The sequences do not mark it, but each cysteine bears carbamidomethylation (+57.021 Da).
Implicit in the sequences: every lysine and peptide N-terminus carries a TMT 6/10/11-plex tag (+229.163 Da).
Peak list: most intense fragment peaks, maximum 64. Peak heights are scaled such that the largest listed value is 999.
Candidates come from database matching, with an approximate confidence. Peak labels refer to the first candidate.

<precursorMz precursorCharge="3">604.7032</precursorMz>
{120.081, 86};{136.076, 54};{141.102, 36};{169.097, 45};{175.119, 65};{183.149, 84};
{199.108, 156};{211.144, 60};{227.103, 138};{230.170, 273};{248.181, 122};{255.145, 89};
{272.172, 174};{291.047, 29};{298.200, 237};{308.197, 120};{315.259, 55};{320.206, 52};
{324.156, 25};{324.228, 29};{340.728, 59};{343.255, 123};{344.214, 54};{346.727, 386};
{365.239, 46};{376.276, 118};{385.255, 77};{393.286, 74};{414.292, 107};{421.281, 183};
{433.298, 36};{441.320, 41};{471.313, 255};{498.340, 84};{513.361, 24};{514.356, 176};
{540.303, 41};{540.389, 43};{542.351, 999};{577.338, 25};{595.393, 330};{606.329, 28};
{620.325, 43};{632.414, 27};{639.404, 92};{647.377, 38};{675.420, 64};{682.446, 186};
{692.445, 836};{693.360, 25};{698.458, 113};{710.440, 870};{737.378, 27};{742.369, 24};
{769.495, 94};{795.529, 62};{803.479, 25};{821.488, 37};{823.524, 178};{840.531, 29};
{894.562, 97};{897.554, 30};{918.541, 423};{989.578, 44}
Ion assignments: {"175.119": "y(1)", "272.172": "y(2)", "385.255": "y(3)", "498.340": "y(4)", "595.393": "y(5)", "298.200": "y(5)^2", "692.445": "y(6)", "346.727": "y(6)^2", "821.488": "y(7)", "918.541": "y(8)", "989.578": "y(9)", "343.255": "b(1)", "414.292": "b(2)", "471.313": "b(3)", "542.351": "b(4)", "639.404": "b(5)", "710.440": "b(6)", "823.524": "b(7)", "894.562": "b(8)", "255.145": "y(2)-NH3", "675.420": "y(6)-NH3", "803.479": "y(7)-H2O", "315.259": "a(1)", "514.356": "a(4)", "682.446": "a(6)", "795.529": "a(7)", "141.102": "internal AP-CO", "169.097": "internal AP", "183.149": "internal PL-CO", "199.108": "internal PE-CO", "211.144": "internal PL", "227.103": "internal PE", "308.197": "internal PPL", "324.156": "internal PEP", "324.228": "internal PLI", "421.281": "internal PPLI", "647.377": "internal PEPPLI", "230.170": "intact tag"}
Hits:
#1 LAGAPALAPEPPLIPR: near certain, 99%
Modified residues: only the fixed ones | Theoretical neutral mass: 1811.0872 Da | Precursor mass error: +0.3 ppm | Bonds covered: 15 of 15 | Organism: Rattus norvegicus | Precursor neutral mass: 1811.088 Da

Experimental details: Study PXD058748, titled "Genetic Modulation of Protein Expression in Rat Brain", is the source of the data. The sample comes from Rattus norvegicus. Experimental condition: material: whole brain. Proteolytic enzyme: trypsin. Acquired on Orbitrap Fusion with HCD.